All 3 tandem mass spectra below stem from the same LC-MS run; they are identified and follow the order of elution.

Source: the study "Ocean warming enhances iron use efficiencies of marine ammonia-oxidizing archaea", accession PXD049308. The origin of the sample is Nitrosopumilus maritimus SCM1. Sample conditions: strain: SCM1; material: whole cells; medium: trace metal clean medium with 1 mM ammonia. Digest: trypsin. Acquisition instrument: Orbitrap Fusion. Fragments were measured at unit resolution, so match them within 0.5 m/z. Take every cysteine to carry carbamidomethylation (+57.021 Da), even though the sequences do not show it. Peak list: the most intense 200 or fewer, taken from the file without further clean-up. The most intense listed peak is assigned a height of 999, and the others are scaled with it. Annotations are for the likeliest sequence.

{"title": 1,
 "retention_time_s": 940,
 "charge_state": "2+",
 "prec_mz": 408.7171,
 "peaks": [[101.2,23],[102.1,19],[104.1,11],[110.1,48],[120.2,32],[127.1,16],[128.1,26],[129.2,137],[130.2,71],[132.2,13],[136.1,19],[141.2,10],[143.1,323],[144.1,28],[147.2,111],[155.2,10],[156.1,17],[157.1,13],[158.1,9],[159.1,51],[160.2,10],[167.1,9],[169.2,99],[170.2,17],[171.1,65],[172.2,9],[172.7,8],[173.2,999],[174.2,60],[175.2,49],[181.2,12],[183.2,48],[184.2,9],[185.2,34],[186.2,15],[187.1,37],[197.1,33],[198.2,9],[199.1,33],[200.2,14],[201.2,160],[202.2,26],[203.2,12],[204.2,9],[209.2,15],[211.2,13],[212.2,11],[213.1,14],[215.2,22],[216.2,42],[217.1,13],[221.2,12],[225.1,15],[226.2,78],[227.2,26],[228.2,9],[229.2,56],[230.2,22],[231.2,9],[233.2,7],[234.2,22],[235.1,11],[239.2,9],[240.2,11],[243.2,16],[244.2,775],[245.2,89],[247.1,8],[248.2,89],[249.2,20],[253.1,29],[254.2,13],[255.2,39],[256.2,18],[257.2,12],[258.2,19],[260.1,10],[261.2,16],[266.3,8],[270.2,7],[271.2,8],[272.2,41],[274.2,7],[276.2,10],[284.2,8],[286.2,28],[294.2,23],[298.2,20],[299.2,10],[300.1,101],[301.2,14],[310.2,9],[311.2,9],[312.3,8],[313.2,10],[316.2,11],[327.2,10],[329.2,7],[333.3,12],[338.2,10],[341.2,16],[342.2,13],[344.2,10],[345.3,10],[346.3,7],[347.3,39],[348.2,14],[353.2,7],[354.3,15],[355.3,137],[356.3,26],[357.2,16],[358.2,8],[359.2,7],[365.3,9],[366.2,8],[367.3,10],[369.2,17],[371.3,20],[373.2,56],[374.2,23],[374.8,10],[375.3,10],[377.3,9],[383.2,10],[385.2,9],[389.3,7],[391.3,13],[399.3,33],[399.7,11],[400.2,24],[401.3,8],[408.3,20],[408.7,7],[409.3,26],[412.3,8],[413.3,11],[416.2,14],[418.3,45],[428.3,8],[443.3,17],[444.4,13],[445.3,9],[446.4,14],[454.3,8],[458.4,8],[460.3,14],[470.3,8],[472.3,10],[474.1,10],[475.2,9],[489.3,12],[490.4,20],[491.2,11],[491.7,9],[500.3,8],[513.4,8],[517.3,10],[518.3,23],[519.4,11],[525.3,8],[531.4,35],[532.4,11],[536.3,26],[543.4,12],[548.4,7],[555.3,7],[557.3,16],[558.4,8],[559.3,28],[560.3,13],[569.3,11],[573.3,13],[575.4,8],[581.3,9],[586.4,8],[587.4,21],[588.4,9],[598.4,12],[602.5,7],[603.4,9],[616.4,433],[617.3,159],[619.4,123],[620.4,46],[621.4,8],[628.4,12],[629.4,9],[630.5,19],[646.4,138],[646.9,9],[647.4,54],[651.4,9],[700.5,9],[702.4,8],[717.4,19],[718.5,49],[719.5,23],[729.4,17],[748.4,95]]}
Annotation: 129.2: y1-H2O | 147.2: y1 | 159.1: W immonium | 173.2: a2 | 183.2: b2-H2O | 201.2: b2 | 226.2: y2-H2O | 244.2: y2 | 355.3: y3-H2O | 373.2: y3 | 559.3: y4 | 560.3: y4 iso1 | 616.4: y5 | 617.3: y5 iso1
ID: SLGWEPK
Match confidence: almost certain, 99%
Alternatives: none in contention
Modifications: none; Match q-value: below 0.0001; Source protein: NAD-dependent epimerase/dehydratase (Nmar_0122, A9A161); Protein positions: 289-295; Residues whose order the peaks leave open: S1-L2

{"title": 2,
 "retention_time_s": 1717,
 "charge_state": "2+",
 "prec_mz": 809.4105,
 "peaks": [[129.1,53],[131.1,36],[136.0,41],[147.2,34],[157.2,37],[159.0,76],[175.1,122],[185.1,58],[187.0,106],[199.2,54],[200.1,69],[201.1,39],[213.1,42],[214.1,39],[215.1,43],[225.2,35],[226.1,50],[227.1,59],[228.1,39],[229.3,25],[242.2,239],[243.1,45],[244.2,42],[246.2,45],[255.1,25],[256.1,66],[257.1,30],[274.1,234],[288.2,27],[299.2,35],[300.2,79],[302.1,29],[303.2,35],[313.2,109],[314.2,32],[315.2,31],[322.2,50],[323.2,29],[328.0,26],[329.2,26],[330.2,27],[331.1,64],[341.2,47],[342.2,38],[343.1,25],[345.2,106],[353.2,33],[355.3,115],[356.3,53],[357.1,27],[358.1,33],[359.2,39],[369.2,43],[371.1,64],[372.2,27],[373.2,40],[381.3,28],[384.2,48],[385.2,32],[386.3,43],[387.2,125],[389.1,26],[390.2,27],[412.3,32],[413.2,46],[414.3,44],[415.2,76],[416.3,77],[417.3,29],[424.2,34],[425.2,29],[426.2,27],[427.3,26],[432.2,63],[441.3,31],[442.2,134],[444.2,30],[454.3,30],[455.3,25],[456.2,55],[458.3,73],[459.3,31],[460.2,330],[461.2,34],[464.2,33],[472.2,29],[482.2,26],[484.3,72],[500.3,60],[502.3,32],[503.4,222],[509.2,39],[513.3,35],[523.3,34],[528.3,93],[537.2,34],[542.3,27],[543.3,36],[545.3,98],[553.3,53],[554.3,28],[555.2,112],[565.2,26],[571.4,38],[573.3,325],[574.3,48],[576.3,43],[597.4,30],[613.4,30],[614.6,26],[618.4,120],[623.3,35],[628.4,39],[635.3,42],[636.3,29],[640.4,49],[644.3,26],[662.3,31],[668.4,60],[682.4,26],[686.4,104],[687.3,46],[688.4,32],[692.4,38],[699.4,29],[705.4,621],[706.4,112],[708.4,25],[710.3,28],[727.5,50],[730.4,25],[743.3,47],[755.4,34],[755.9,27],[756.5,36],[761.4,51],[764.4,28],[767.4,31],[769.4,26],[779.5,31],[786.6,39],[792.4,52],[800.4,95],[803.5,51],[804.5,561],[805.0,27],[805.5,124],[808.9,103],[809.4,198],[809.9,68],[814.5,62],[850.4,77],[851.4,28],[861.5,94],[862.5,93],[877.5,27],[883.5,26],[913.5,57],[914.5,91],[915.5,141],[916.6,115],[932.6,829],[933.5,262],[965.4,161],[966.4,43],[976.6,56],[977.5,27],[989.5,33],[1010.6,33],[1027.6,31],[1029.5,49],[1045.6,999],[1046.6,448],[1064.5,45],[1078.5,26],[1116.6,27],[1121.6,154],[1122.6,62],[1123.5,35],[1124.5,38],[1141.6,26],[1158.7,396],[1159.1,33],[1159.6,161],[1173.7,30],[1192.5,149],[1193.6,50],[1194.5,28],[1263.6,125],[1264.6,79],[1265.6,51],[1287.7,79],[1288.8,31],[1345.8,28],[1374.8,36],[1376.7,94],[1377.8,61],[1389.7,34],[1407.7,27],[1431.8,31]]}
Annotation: 157.2: y1-H2O | 175.1: y1 | 187.0: b2 | 246.2: a3 | 256.1: b3-H2O | 274.1: b3 | 288.2: y2 | 303.2: a4 | 313.2: b4-H2O | 331.1: b4 | 345.2: y3 | 416.3: y4 | 417.3: y4 iso1 | 432.2: a5 | 442.2: b5-H2O | 460.2: b5 | 461.2: b5 iso1 | 503.4: y5 | 545.3: a6 | 555.2: b6-H2O | 573.3: b6 | 574.3: b6 iso1 | 618.4: y6 | 668.4: b7-H2O | 686.4: b7 | 705.4: y7 | 706.4: y7 iso1 | 800.4: p-H2O²⁺ | 804.5: y8 | 814.5: b8 | 913.5: b9 | 914.5: y9-H2O | 915.5: y9-NH3 | 932.6: y9 | 933.5: y9 iso1 | 1027.6: y10-H2O | 1045.6: y10 | 1046.6: y10 iso1 | 1158.7: y11 | 1431.8: y14
ID: DASGEIIQVSDSAGIR
Match confidence: almost certain, 99%
Alternatives: none in contention
Modifications: none; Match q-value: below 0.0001; Source protein: Uncharacterized protein (Nmar_1201, A9A5U2); Protein positions: 969-984; Residues whose order the peaks leave open: D1-A2

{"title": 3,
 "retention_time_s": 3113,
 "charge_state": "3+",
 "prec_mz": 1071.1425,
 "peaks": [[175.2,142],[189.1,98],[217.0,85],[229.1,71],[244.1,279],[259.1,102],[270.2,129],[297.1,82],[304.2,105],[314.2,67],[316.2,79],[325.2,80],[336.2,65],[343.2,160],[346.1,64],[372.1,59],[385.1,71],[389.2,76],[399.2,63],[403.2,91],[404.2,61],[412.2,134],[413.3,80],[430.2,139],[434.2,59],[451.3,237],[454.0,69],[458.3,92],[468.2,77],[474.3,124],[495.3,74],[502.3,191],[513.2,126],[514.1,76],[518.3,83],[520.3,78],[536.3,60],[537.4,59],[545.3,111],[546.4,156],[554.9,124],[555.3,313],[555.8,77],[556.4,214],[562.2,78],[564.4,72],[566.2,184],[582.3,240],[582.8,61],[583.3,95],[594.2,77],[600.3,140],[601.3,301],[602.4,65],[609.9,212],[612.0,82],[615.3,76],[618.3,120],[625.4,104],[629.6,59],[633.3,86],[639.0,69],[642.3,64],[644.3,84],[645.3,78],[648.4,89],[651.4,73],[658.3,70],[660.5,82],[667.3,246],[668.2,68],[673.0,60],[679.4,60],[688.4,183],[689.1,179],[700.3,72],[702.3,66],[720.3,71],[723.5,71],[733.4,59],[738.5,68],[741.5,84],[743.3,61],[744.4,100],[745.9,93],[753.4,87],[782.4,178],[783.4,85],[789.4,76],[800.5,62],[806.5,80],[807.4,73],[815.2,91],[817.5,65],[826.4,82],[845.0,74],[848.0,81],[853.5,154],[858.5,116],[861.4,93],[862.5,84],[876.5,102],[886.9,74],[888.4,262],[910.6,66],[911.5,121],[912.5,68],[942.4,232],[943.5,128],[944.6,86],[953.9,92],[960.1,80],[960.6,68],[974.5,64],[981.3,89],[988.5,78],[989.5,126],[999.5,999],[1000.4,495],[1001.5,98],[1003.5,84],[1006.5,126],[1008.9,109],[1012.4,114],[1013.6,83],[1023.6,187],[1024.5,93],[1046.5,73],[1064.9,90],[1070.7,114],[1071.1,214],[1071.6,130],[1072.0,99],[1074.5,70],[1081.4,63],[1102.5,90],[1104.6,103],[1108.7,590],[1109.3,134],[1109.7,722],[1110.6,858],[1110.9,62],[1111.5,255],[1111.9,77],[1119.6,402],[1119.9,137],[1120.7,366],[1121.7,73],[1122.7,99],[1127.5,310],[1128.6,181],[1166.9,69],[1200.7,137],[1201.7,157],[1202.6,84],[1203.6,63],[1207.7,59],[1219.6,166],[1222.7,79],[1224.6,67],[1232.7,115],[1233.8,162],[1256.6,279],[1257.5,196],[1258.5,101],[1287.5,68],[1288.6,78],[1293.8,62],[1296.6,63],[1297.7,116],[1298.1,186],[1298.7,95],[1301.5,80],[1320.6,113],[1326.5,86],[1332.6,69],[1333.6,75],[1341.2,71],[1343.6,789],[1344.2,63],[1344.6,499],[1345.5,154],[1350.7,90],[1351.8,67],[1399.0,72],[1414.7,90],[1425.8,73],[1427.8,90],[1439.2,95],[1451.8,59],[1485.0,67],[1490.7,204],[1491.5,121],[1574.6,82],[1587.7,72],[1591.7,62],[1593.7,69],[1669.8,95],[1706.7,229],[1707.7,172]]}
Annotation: 175.2: y1 | 244.1: b2 | 304.2: y2 | 325.2: b3-H2O | 343.2: b3 | 412.2: b4-H2O | 430.2: b4 | 434.2: y3-NH3 | 451.3: y3 | 566.2: y4 | 600.3: b6-H2O | 601.3: b6-NH3 | 602.4: b6-NH3 iso1 | 618.3: b6 | 667.3: y5 | 668.2: y5 iso1 | 745.9: y12²⁺ | 753.4: b15²⁺ | 782.4: y6 | 783.4: y6 iso1 | 861.4: b17²⁺ | 942.4: y7 | 943.5: y7 iso1 | 953.9: y16²⁺ | 989.5: b10-NH3 | 999.5: y8 | 1000.4: y8 iso1 | 1006.5: b10 | 1102.5: b11-NH3 | 1119.6: b11 | 1127.5: y9 | 1128.6: y9 iso1 | 1200.7: b12-H2O | 1201.7: b12-NH3 | 1202.6: b12-NH3 iso1 | 1256.6: y10 | 1257.5: y10 iso1 | 1297.7: y23²⁺ | 1326.5: y11-NH3 | 1341.2: y24²⁺ | 1343.6: y11 | 1490.7: y12 | 1491.5: y12 iso1 | 1574.6: y13-NH3 | 1591.7: y13 | 1706.7: y14 | 1707.7: y14 iso1
ID: ENVSTSPFSGIVSTVDTFSEQGCDTDFER
Match confidence: almost certain, 99%
Alternatives: none in contention
Modifications: only the fixed ones; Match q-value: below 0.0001; Source protein: Peptidase (Nmar_0467, A9A177); Protein positions: 213-241; Residues whose order the peaks leave open: E1-N2, P7-G10, V12-S13, T14-V15